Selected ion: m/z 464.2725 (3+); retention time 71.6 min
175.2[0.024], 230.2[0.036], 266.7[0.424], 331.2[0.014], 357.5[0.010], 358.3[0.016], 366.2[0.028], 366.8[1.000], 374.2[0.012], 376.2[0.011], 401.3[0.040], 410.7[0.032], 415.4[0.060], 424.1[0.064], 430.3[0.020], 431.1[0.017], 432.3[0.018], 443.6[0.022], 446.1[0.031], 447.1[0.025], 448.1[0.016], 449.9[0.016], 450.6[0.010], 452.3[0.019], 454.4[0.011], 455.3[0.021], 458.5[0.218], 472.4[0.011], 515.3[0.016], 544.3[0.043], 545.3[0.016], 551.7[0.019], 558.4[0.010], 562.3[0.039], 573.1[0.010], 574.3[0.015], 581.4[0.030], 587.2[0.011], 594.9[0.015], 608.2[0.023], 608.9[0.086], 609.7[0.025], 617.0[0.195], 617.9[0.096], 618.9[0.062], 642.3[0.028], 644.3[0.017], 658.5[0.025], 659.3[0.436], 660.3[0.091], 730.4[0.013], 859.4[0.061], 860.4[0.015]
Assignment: [+229.1629]-SVQDAK[+229.1629]ER - 0.90
Theoretical neutral mass: 1389.7982 Da | Mass error: -1.8 ppm | Share of listed intensity explained: 55% | Backbone bonds with an ion: 3 of 7 | Source protein: Protein SHQ1 homolog (Shq1, B4F784) | Protein positions: 590-597 | Neutral mass: 1389.796 Da | Order not fixed by the main ion series: S1-Q3, A5-E7
Fragment annotation:
y1	175.2
y4++	366.8
y5++	424.1
b4	659.3
b7++	608.9
y5-H2O++	415.4
b4-NH3	642.3
precursor-H2O+++	458.5
b4 isotope	660.3

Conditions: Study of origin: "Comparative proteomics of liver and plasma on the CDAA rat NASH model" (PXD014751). Sample from Rattus norvegicus. Sample details: strain: Han Wistar (RjHan:WI); time: 12 weeks on diet; diet: CDAA and CSAA animals mixed in one TMT plex. Proteins were digested with trypsin. Spectra were acquired by CID fragmentation; the instrument was Orbitrap Fusion Lumos. Low-resolution MS/MS; allow 0.5 m/z on fragment masses.